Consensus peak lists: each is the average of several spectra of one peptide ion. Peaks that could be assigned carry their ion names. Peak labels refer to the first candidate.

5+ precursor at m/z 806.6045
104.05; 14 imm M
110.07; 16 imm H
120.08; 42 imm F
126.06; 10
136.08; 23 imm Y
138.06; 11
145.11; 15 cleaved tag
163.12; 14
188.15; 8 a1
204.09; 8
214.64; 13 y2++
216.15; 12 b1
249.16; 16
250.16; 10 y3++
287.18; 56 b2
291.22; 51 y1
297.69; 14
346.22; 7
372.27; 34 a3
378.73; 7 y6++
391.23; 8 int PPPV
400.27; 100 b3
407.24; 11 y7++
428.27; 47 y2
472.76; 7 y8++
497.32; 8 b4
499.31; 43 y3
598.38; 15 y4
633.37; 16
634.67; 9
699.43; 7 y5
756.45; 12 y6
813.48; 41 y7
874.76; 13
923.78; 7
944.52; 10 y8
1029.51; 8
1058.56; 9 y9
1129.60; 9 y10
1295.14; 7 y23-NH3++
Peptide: [iTRAQ4plex]-AAIPPPVYEEPDRPRS[Phospho]PTGPSNSFLANMGGTVAHK[iTRAQ4plex], tentative, 55%; or [iTRAQ4plex]-AAIPPPVYEEPDRPRSPTGPSNS[Phospho]FLANMGGTVAHK[iTRAQ4plex], doubtful, 15%; or [iTRAQ4plex]-AAIPPPVYEEPDRPRSPTGPS[Phospho]NSFLANMGGTVAHK[iTRAQ4plex], doubtful, 15%; or [iTRAQ4plex]-AAIPPPVYEEPDRPRSPT[Phospho]GPSNSFLANMGGTVAHK[iTRAQ4plex], doubtful, 5%
Same sequence; the site is what is uncertain.
From protein: Splicing factor 45 (Rbm17, Q8JZX4) | Location: 207-241

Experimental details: Organism(s): Mus musculus. Fragmentation | HCD.